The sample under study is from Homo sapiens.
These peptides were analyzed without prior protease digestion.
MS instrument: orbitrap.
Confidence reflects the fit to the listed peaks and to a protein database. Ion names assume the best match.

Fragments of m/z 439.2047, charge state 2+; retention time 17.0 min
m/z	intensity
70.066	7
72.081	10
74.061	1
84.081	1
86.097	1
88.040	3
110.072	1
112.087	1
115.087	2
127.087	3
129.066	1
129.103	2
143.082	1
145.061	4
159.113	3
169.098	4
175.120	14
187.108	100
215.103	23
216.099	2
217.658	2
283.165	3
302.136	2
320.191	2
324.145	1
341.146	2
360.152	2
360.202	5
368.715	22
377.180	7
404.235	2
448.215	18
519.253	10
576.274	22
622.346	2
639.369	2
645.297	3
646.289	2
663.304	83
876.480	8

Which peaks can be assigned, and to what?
[(175.12, "y1 +R"), (377.18, "y3 +SD"), (448.22, "y4 +A"), (519.25, "y5 +A"), (576.27, "y6 +G"), (663.30, "y7 +S"), (215.10, "b2 +DV"), (302.14, "b3 +S"), (360.15, "y3-NH3"), (216.10, "y4-NH3++"), (645.30, "y7-H2O"), (341.15, "b4-H2O"), (88.04, "a1"), (187.11, "a2"), (115.09, "internal-AA-CO"), (129.07, "internal-GA"), (143.08, "internal-AA"), (145.06, "internal-SG"), (72.08, "imm(V)"), (112.09, "imm(R-NH3)")]

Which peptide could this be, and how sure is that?
DVSGAASDR
Match confidence: firm, 99%
Alternatives: none close

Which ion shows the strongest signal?
You are looking at a2 at m/z 187.108, which corresponds to the first 2 residues (DV), charge 1+, minus CO.

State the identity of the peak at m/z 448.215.
The peak at m/z 448.215 belongs to y4, i.e. the last 4 residues (ASDR), charge 1+.

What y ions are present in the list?
y1, y3, y4, y5, y6 and y7.